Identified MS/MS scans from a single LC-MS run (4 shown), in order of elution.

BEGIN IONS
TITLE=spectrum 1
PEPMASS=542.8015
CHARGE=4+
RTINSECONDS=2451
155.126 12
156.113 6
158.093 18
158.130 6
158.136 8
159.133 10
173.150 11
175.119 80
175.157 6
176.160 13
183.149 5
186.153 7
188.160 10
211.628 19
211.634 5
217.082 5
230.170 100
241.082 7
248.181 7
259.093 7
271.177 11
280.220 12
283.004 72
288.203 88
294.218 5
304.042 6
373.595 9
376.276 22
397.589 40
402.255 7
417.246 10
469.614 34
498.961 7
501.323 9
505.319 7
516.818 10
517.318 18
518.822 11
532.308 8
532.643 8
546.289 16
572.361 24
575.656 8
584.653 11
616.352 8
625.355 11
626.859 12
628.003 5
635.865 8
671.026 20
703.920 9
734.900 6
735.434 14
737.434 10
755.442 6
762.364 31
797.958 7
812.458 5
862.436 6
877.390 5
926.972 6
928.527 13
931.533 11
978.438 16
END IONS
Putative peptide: [TMT6plex]-K[TMT6plex]MK[TMT6plex]DTDSEEEIR
Est. probability: 0.99
Mass error: +0.3 ppm | Residues whose order the peaks leave open: M2-D4, S7-E8
What each peak is:
158.093	y1-NH3
175.119	y1
230.170	whole tag
271.177	y2-NH3
288.203	y2
294.218	b1 2+
397.589	b4 3+
417.246	y3
469.614	b6 3+
546.289	y4
584.653	b9 3+
703.920	b6 2+
762.364	y6
877.390	y7
978.438	y8

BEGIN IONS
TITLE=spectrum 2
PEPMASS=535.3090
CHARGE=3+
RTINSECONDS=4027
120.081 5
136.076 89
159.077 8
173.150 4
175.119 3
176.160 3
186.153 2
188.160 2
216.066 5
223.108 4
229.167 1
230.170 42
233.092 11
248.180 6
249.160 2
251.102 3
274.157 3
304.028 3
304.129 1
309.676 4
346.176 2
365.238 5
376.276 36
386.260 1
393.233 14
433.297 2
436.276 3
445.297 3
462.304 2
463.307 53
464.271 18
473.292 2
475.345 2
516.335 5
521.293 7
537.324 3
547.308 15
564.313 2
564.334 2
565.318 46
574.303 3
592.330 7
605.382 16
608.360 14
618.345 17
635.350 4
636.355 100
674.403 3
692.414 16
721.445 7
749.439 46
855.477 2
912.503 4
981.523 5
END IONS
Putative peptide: [TMT6plex]-YATALYSAASK[TMT6plex]
Est. probability: 0.99
Mass error: +1.8 ppm | Protein's organism: Mus musculus | Residues whose order the peaks leave open: none
What each peak is:
136.076	imm. Y
159.077	SA internal
223.108	YS-CO internal
230.170	whole tag
233.092	YS-H2O internal
251.102	YS internal
365.238	a1
376.276	y1
393.233	b1
436.276	a2
445.297	y2-H2O
463.307	y2
464.271	b2
516.335	y3-H2O
537.324	a3
547.308	b3-H2O
565.318	b3
605.382	y4
608.360	a4
618.345	b4-H2O
636.355	b4
674.403	y5-H2O
692.414	y5
721.445	a5
749.439	b5
855.477	y6
912.503	b6
981.523	b7-H2O

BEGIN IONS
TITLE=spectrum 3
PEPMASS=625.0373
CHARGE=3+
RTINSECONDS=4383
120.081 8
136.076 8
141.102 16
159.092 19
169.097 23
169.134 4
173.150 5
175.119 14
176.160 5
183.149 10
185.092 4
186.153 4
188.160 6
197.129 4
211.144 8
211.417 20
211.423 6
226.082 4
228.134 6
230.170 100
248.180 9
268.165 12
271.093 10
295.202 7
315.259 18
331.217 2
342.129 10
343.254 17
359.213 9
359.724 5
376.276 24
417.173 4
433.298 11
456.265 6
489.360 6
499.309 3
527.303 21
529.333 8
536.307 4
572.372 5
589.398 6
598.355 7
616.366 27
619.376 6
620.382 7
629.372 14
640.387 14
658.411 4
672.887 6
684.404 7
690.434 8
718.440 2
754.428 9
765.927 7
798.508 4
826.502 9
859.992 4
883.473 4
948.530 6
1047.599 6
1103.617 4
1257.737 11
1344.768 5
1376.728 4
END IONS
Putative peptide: [TMT6plex]-IWSPLVTEEGK[TMT6plex]R
Est. probability: 0.99
Mass error: +1.4 ppm | Protein's organism: Mus musculus | Residues whose order the peaks leave open: P4-L5, T7-E8, G10-K11
What each peak is:
159.092	imm. W
175.119	y1
230.170	whole tag
295.202	y3 2+
315.259	a1
343.254	b1
359.724	y4 2+
529.333	b2
572.372	y3-NH3
589.398	y3
598.355	b3-H2O
616.366	b3
629.372	y9 2+
672.887	y10 2+
718.440	y4
765.927	y11 2+
798.508	a5
826.502	b5
948.530	y6
1047.599	y7
1257.737	y9
1344.768	y10

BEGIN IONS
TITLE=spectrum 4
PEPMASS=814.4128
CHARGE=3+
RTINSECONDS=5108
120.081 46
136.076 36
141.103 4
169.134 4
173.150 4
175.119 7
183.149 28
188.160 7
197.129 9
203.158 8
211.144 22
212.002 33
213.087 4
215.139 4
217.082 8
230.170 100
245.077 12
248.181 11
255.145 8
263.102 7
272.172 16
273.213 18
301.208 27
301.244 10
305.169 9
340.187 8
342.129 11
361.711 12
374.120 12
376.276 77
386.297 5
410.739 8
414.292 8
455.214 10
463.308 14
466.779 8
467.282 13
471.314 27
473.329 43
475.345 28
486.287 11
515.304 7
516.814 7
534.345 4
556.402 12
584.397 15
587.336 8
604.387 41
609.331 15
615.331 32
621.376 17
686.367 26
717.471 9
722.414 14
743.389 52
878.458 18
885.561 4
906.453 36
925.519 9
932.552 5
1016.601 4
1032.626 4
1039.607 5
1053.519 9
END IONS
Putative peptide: [TMT6plex]-AANEAGYFNEEMAPIEVK[TMT6plex]
Est. probability: 0.90
Mass error: -7.5 ppm | Protein's organism: Mus musculus | Residues whose order the peaks leave open: A2-N3, N9-E11, A13-P14
What each peak is:
120.081	imm. F
136.076	imm. Y
183.149	PI-CO internal
211.144	PI internal
230.170	whole tag
273.213	a1
301.208	b1
340.187	PIE internal
376.276	y1
475.345	y2
486.287	b3
587.336	a4
604.387	y3
615.331	b4
686.367	b5
717.471	y4
743.389	b6
878.458	a7
885.561	y6
906.453	b7
1016.601	y7
1053.519	b8

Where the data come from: Material from Mus musculus was analysed. Experimental condition: material: liver. Proteins were cut into peptides with trypsin. The mass spectrometer was Q Exactive HF.